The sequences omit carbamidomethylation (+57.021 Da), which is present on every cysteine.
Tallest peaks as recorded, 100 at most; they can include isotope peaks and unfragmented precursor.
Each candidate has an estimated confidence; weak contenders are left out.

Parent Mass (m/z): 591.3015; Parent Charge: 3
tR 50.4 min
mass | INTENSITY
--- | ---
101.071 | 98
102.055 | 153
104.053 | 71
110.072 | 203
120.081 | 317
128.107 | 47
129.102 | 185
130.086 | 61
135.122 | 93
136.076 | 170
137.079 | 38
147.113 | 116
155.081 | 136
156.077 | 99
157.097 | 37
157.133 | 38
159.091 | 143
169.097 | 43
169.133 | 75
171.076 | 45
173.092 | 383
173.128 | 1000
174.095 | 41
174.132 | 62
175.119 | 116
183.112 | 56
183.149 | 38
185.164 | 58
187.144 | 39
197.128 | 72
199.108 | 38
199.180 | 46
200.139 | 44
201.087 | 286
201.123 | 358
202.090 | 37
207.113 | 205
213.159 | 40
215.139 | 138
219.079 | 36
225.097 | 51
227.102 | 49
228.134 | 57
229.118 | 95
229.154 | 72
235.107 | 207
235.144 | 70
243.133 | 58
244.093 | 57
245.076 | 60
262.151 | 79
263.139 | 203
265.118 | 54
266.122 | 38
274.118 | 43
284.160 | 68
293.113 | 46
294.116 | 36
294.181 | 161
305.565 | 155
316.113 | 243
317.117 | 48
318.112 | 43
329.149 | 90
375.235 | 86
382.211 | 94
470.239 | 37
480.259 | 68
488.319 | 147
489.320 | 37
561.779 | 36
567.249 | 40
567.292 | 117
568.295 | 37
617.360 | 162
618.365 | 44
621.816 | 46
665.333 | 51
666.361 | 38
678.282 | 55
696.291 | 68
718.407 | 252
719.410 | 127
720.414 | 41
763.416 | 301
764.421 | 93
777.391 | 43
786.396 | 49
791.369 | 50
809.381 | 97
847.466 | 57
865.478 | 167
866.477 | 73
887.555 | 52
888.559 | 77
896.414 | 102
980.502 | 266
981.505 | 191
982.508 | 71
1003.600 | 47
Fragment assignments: y1 +K (147.11), y2 +F (294.18), y3 +W (480.26), y4 +S (567.29), y5 +V (666.36), y6 +P (763.42), y6^2+ (382.21), y10^2+ (621.82), y11^2+ +S (665.33), y13^2+ +EL (786.40), b2 +TV (201.12), b8 (896.41), y1-H2O (129.10), y1-NH3 (130.09), y13-H2O^2+ (777.39), b2-H2O (183.11), a2 (173.13), int(PVS) (284.16), int(PVSW) (470.24), imm. E (102.06), imm. H (110.07), imm. F (120.08), imm. W (159.09), a2 13C (174.13), y4 13C (568.30), y6 13C (764.42)
Suggested sequence: TVELSHDNIPVSWFK (confidence 0.90)
Mods: none
Formula: C82H122N20O24
Calculated monoisotopic mass: 1770.8941 Da
Precursor error: -6.4 ppm
Explained intensity: 37%
Bonds covered: 10 of 14
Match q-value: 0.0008
From protein: Titin (Ttn, A2ASS6)
Position in protein: 13738-13752
Organism: Mus musculus
Precursor neutral mass: 1770.883 Da
Peptide ends: one end was not made by the enzyme
Residues the ladder does not order: T1-V2, E3-L4, H6-N8

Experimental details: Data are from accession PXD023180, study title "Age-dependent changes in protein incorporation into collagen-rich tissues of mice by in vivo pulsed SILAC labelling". The sample was prepared from Mus musculus. Enzyme: trypsin. Which fragmentation method? HCD.